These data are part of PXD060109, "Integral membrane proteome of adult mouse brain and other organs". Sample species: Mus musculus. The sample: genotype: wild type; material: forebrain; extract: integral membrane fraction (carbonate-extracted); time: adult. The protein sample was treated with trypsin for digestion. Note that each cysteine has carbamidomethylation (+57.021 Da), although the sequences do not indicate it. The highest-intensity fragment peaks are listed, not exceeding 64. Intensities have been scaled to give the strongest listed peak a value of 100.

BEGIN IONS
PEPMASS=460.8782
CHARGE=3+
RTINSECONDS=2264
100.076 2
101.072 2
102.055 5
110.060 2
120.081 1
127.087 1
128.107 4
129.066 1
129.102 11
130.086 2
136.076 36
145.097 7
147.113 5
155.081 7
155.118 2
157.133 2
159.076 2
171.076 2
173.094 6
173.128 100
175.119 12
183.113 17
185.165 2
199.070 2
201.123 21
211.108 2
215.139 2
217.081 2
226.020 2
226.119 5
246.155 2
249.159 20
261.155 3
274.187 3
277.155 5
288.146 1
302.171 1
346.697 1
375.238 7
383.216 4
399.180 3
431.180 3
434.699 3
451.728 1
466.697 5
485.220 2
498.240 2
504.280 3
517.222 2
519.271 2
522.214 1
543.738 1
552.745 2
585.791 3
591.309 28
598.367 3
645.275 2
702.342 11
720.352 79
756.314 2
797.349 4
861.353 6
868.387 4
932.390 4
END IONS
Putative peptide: YLATAS[Formyl]TM[Oxidation]DHAR
ID confidence: 0.40
Other candidates: YLATAST[Formyl]M[Oxidation]DHAR - 0.35
Ions assigned under the best match: y(1)+ at 175.119 | y(2)+ at 246.155 | y(3)+ at 383.216 | y(4)+ at 498.240 | y(5)+ at 645.275 | y(7)+ at 861.353 | y(7)++ at 431.180 | y(8)+ at 932.390 | y(8)++ at 466.697 | y(9)++ at 517.222 | y(10)++ at 552.745 | b(2)+ at 277.155 | y(7)-CH4SO+ at 797.349 | y(7)-CH4SO++ at 399.180 | y(8)-CH4SO+ at 868.387 | y(8)-CH4SO++ at 434.699 | y(9)-CH4SO++ at 485.220 | y(10)-H2O++ at 543.738 | a(2)+ at 249.159 | imm. Y at 136.076